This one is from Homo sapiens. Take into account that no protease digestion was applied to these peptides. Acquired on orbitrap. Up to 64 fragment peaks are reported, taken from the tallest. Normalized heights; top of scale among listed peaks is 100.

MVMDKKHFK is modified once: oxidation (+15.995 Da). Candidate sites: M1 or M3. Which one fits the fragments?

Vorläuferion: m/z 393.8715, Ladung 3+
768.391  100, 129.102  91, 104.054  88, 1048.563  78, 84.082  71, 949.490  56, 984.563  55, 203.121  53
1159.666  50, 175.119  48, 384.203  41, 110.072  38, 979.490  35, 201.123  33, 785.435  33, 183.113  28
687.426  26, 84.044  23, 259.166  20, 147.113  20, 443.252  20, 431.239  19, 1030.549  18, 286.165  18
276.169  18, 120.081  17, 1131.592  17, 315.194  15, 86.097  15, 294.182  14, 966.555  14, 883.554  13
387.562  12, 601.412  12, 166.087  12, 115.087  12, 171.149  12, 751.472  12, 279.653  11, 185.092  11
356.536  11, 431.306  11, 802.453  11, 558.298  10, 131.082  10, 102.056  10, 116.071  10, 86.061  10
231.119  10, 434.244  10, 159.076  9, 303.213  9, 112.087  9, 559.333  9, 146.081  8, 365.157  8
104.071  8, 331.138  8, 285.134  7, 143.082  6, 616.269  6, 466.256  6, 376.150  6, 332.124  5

Site: M3. Peptide: MVM[+15.9949]DKKHFK. The assignment to M3 agrees with b2 at 231.119, y7 at 949.490 and y8 at 1048.563, while the assignment to M1 does not.

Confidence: 95%
Marked peaks: immonium K-NH3 at 84.082, immonium M at 104.054, immonium H at 110.072, immonium F at 120.081, y1-H2O at 129.102, y1 at 147.113, a2 at 203.121, b2 at 231.119, y2-H2O at 276.169, y2 at 294.182, y3 at 431.239, y4 at 559.333, y5 at 687.426, y6-NH3 at 785.435, y6 at 802.453, y7 at 949.490, y8-CH4SO at 984.563, y8-H2O at 1030.549, y8 at 1048.563